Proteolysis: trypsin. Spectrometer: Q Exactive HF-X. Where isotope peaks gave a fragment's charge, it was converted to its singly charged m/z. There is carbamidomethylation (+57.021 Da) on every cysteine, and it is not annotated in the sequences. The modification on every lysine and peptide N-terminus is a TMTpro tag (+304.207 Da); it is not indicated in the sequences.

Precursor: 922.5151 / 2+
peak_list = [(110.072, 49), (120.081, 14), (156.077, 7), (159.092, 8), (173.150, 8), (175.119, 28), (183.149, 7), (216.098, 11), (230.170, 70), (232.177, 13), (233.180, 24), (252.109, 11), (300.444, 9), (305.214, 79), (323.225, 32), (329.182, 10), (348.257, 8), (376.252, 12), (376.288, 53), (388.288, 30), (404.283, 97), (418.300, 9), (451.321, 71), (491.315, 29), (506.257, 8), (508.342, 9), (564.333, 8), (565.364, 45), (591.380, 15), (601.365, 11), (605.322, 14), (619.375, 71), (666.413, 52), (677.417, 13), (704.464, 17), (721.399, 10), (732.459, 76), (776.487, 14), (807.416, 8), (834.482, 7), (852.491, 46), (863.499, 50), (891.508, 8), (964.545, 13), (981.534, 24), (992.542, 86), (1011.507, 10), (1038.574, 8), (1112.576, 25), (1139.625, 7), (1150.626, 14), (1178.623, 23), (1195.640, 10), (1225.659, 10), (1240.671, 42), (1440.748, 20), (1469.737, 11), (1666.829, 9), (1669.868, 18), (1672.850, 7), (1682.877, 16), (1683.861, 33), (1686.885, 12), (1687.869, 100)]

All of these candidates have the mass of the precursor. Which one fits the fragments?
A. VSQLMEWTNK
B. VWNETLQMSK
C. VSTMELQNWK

(A)
Tally of matched b and y ions: 15 for A, 3 for B and 4 for C.

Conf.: 0.99
Peak annotations: 404.283 (b1), 992.542 (b6), 305.214 (tag ion), 732.459 (b4), 619.375 (b3), 451.321 (y1), 376.288 (a1), 666.413 (y3), 863.499 (b5), 852.491 (y4), 565.364 (y2), 491.315 (b2), 1112.576 (y6), 981.534 (y5), 1178.623 (b7), 1440.748 (y9), 704.464 (a4), 591.380 (a3), 1150.626 (a7), 964.545 (a6), 601.365 (b3-H2O), 216.098 (internal-SQ), 1225.659 (y7), 329.182 (internal-SQL), 159.092 (imm W), 834.482 (y4-H2O)